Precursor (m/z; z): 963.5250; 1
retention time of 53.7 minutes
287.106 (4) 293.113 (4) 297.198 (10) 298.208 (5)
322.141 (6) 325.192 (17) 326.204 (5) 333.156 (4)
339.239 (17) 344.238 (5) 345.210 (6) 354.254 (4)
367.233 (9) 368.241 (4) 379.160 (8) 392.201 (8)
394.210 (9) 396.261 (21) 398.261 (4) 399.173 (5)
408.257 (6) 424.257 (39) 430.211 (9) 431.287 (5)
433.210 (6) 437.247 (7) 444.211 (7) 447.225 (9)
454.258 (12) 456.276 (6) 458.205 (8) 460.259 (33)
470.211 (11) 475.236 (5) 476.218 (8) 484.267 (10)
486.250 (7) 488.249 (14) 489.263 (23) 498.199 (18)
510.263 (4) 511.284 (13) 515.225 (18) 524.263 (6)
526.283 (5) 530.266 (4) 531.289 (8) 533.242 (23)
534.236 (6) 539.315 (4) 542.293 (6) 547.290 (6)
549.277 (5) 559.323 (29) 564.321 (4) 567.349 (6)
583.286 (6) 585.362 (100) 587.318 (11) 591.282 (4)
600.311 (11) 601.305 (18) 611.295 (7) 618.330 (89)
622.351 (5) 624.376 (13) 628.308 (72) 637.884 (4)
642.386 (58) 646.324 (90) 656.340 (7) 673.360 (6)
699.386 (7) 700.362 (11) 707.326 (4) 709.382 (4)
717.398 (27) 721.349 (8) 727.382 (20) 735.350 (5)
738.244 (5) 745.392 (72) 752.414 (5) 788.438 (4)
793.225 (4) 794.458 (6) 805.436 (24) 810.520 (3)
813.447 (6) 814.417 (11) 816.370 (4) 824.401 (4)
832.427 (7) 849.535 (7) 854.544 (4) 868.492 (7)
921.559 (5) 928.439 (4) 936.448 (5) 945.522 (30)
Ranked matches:
1) SAYGPGLVSI: very strong, 99%
Molecular formula: C44H70N10O14
Precursor mass error: +10.8 ppm
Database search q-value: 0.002
Neutral mass: 962.518 Da
Order not shown by the fragments: S1-A2
Fragment ions:
* 431.287 = y4
* 585.362 = y6
* 642.386 = y7
* 805.436 = y8
* 322.141 = b3
* 379.160 = b4
* 476.218 = b5
* 533.242 = b6
* 646.324 = b7
* 745.392 = b8
* 832.427 = b9
* 567.349 = y6-H2O
* 624.376 = y7-H2O
* 458.205 = b5-H2O
* 515.225 = b6-H2O
* 628.308 = b7-H2O
* 727.382 = b8-H2O
* 814.417 = b9-H2O
* 618.330 = a7
* 717.398 = a8
* 945.522 = precursor-H2O
* 325.192 = internal-GPGL
* 367.233 = internal-PGLV
* 368.241 = internal-PGLV isotope
* 534.236 = b6 isotope

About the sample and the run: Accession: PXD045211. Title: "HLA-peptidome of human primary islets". Sample: Homo sapiens. Sample conditions: material: pancreatic islets; clinical group: non-diabetic donor; treatment: none (untreated); extract: HLA class I-bound peptides (W6/32 immunoprecipitation). These are peptides measured without any protease digest. Instrument: timsTOF SCP.